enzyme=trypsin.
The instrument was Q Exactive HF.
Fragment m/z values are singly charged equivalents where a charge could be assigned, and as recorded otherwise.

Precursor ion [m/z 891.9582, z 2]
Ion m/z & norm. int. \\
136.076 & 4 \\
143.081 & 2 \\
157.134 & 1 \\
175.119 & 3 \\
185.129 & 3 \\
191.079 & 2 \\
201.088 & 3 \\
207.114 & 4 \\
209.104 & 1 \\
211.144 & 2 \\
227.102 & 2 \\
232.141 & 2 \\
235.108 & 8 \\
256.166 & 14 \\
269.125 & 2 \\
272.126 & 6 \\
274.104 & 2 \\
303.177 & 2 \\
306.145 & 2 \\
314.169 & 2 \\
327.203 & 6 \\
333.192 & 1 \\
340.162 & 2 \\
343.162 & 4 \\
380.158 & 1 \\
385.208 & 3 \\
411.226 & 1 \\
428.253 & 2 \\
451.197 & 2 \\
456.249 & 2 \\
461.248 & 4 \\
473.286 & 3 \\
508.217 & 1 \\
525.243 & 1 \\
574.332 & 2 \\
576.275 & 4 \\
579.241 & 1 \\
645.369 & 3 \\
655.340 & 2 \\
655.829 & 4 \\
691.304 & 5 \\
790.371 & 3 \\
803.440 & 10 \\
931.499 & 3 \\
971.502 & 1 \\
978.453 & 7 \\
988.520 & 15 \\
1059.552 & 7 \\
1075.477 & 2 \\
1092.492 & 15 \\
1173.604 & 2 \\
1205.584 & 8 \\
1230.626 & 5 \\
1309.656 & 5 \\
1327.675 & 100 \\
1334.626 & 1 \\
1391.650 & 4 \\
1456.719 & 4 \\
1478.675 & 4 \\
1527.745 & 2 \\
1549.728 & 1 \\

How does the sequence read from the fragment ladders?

The precursor ion (m/z 891.9582, charge 2+) has a neutral mass of 1781.902 Da.

y series, read from the C-terminus, beginning at water plus a proton (19.018):
y1 175.119: +156.101 = R
y 303.177: +128.058 = a gap consistent with Q, or A + G
y 473.286: +170.109 = a gap consistent with A + V, or G + L/I
y 574.332: +101.046 = T
y 645.369: +71.037 = A
y 803.440: +158.071 = a gap consistent with A + S, or G + T
y 931.499: +128.059 = Q
y 988.520: +57.021 = G
y 1059.552: +71.032 = A
y 1173.604: +114.052 = N
y 1230.626: +57.022 = G
y 1327.675: +97.049 = P
y 1456.719: +129.044 = E
y 1527.745: +71.026 = A
Between the last y ion and the whole peptide (MH+): 255.16 = a gap consistent with R + V

Here is the b series, read from the N-terminus and starting from a proton (1.007):
b2 143.081: +142.074 = perhaps A + A
b3 256.166: +113.085 = L/I
b4 327.203: +71.037 = A
b5 456.249: +129.046 = E

The steps fix <gap 142.074>LAEPGNAGQ<gap 158.071>AT<gap 170.109><gap 128.058>R, where a mass stands for residues that they leave open. L = Leu or Ile.

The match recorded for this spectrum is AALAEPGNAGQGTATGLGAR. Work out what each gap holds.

- AA: calculated 142.074, observed 142.074
- GT: calculated 158.069, observed 158.071
- GL: calculated 170.106, observed 170.109
- GA: calculated 128.059, observed 128.058
Calculated mass 1781.902 Da; observed 1781.902 Da.

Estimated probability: 99%
Peak labels: 175.119 -> y(1), 303.177 -> y(3), 473.286 -> y(5), 574.332 -> y(6), 645.369 -> y(7), 803.440 -> y(9), 931.499 -> y(10), 988.520 -> y(11), 1059.552 -> y(12), 1173.604 -> y(13), 1230.626 -> y(14), 1327.675 -> y(15), 1456.719 -> y(16), 1527.745 -> y(17), 143.081 -> b(2), 256.166 -> b(3), 327.203 -> b(4), 456.249 -> b(5), 971.502 -> y(11)-NH3, 1309.656 -> y(15)-H2O, 655.340 -> y(15)-H2O++, 655.829 -> y(15)-NH3++, 428.253 -> a(5), 157.134 -> AL-CO internal, 185.129 -> AL internal, 201.088 -> AE internal, 227.102 -> EP internal, 269.125 -> PGN internal, 314.169 -> LAE internal, 340.162 -> PGNA internal, 385.208 -> ALAE internal, 411.226 -> LAEP internal, 525.243 -> PGNAGQ internal